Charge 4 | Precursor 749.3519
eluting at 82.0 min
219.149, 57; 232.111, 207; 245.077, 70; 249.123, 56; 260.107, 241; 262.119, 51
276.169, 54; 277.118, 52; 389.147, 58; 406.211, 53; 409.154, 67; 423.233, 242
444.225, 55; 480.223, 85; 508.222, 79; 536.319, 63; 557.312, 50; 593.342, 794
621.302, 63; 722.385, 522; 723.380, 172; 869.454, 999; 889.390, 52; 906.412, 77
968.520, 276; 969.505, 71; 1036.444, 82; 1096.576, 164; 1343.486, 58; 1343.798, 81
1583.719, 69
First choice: GFGM[+15.9949]VINNGFVC[+57.0215]VENDEQVFEGIFTR
P(correct): 0.99
Calculated monoisotopic mass: 2993.3688 Da
Mass error: +3.2 ppm
Share of listed intensity explained: 89%
Bonds covered: 14 of 25
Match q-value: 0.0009
Organism: Bacillus subtilis
Residues the ladder does not order: G1-G3, N7-G9, F10-V13, E14-E17, T25-R26
Fragment ions:
ion	m/z
internal VC[+57.0215]-28	232.111
internal DE	245.077
internal FT	249.123
internal VC[+57.0215]	260.107
b3	262.119
y2	276.169
internal FE	277.118
internal C[+57.0215]VE	389.147
y3-17	406.211
b4	409.154
y3	423.233
b5-64	444.225
b5	508.222
y4	536.319
y5	593.342
b6	621.302
y6	722.385
y7	869.454
b9-17	889.390
b9	906.412
y8	968.520
b10-17	1036.444
y9	1096.576
y13	1583.719

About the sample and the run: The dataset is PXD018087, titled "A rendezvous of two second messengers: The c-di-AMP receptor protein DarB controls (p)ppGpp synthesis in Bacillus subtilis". This sample is of Bacillus subtilis subsp. subtilis str. 168 origin. The sample: strain: 168; material: affinity pull-down eluate; extract: SDS-PAGE gel band, in-gel trypsin digest. The protease used was trypsin. Fragmentation was carried out by HCD.